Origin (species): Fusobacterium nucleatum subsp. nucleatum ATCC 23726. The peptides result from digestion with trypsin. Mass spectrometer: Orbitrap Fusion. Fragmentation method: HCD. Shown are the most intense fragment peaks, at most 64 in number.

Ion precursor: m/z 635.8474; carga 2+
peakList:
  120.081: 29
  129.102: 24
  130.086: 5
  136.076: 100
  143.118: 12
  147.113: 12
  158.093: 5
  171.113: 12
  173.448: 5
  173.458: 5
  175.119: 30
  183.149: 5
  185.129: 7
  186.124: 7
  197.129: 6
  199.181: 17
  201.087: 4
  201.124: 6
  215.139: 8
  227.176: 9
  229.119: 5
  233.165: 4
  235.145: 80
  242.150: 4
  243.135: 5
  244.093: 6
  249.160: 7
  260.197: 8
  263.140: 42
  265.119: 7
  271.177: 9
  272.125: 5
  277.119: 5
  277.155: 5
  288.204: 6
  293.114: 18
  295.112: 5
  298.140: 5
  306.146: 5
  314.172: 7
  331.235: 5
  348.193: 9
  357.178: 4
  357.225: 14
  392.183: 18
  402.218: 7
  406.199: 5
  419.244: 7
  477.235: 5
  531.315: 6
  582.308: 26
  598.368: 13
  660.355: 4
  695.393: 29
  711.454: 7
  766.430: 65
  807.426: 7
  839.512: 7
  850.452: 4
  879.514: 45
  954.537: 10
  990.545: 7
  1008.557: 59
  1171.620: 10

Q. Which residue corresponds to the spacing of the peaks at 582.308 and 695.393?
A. Spacing 113.085 -> leucine or isoleucine (L/I), residue mass 113.084.

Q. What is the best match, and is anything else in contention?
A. VYEIALYMLR
P(correct): 99%

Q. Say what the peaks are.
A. 175.119 y1, 288.204 y2, 419.244 y3, 582.308 y4, 695.393 y5, 766.430 y6, 879.514 y7, 1008.557 y8, 1171.620 y9, 263.140 b2, 392.183 b3, 158.093 y1-NH3, 271.177 y2-NH3, 402.218 y3-NH3, 990.545 y8-H2O, 235.145 a2, 185.129 int IA, 215.139 int EI-CO, 243.135 int EI, 249.160 int LY-CO, 265.119 int YE-CO, 277.155 int LY, 293.114 int YE, 295.112 int YM, 314.172 int EIA, 348.193 int ALY, 406.199 int YEI, 477.235 int YEIA, 136.076 Y immonium

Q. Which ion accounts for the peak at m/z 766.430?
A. The ion y6 gives the peak at m/z 766.430; it corresponds to the last 6 residues (ALYMLR), charge 1+.

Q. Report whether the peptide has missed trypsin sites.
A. The peptide contains none.

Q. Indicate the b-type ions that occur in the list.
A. b2 and b3.

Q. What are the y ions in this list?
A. y1, y2, y3, y4, y5, y6, y7, y8 and y9.